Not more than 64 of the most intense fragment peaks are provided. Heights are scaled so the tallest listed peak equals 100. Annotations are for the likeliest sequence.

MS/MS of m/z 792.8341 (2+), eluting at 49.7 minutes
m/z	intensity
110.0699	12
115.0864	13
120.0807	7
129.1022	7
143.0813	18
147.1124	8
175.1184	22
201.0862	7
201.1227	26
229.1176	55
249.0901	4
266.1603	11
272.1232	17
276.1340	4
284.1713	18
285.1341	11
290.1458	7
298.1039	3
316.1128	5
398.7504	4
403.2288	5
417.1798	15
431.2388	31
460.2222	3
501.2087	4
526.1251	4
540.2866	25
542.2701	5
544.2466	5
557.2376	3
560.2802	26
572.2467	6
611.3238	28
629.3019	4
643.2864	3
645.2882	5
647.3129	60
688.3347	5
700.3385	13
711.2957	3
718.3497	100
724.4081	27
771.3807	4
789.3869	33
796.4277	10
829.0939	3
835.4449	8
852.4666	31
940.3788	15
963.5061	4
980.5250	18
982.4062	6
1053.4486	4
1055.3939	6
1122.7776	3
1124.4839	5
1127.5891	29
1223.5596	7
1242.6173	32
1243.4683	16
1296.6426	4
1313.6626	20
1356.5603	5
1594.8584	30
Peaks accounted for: 110.0699: imm H | 115.0864: internal-AA-28 | 120.0807: imm F | 129.1022: y1-18 | 143.0813: internal-AA | 147.1124: y1 | 201.1227: a2 | 229.1176: b2 | 266.1603: y2-18 | 284.1713: y2 | 285.1341: internal-FH | 417.1798: internal-IGMD | 431.2388: y3 | 501.2087: internal-SEFH | 542.2701: y4-18 | 560.2802: y4 | 629.3019: y5-18 | 645.2882: b6 | 647.3129: y5 | 700.3385: y6-18 | 718.3497: y6 | 771.3807: y7-18 | 789.3869: y7 | 940.3788: y8 | 1243.4683: y11 | 1356.5603: y12
Call: VEIGMDC[Trioxidation]AASEFHK (prob. 0.90)
Elemental formula: C65H101N17O25S2 | Theoretical neutral mass: 1583.6596 Da | Error: -3.8 ppm | Intensity explained: 56% | Cleavages seen: 10 of 13 | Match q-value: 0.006 | Precursor neutral mass: 1583.654 Da

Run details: The sample was taken from Schistosoma mansoni. Digested with trypsin. The measurements were made on Q Exactive HF.